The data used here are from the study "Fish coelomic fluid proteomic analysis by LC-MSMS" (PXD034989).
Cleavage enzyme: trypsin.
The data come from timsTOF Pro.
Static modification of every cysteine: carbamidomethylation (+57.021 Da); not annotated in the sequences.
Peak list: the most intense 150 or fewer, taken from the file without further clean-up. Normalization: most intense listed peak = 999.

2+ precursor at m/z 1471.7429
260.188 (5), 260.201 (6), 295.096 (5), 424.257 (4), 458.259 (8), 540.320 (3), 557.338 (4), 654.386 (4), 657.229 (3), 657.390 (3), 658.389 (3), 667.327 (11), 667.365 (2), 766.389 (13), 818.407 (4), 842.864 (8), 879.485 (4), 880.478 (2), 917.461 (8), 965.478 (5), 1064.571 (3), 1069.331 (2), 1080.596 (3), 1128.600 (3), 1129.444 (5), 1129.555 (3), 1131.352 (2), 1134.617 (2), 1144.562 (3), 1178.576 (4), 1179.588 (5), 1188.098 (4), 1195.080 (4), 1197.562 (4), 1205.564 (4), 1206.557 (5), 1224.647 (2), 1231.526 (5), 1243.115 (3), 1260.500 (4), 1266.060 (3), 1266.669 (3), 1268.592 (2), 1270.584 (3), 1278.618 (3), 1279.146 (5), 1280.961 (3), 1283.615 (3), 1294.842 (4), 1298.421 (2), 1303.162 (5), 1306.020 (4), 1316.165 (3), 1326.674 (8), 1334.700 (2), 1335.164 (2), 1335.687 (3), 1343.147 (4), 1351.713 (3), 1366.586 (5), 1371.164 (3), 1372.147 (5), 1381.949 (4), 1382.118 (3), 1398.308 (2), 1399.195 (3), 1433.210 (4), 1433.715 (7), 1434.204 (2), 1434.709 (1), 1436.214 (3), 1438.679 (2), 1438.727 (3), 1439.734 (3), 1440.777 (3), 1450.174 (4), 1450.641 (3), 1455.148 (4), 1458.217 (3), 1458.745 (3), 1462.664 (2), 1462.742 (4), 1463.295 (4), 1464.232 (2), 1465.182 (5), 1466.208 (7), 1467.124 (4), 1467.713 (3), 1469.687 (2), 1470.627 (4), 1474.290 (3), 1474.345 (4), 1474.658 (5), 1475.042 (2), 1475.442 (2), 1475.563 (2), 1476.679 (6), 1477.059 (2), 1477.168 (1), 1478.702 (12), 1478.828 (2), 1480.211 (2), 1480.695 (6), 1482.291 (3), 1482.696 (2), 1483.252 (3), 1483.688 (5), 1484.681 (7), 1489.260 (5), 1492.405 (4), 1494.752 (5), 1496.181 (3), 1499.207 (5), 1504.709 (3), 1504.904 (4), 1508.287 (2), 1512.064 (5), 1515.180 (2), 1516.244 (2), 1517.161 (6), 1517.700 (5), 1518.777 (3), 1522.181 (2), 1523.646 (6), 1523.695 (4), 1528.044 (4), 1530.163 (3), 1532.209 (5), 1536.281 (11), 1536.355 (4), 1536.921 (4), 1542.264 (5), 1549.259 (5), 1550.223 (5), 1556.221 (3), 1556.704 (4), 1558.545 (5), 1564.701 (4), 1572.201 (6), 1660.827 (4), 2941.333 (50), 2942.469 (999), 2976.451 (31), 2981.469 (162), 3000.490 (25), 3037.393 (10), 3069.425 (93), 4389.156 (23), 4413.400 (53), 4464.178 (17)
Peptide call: SSVLAVVNM(+15.99)FNPTGASSANSLIVDEYLK
P(correct): 0.60
Also possible: -
Precursor neutral mass: 2941.471 Da
Annotation:
y2 +LK 260.201
y5 +DEY 667.327
y6 +V 766.389
y7 +I 879.485
y12 1351.713
y13 +S 1438.727
y23++ 1243.115
y24++ +A 1278.618
y25++ +L 1335.164
b5 458.259
b6 +V 557.338
b9 +VNM(+15.99) 917.461
b11 +FN 1178.576
y12-NH3 1334.700
y25-NH3++ 1326.674
b17-H2O 1660.827
prec-H2O++ 1462.742
prec 2942.469
b11 13C 1179.588
y13 13C 1439.734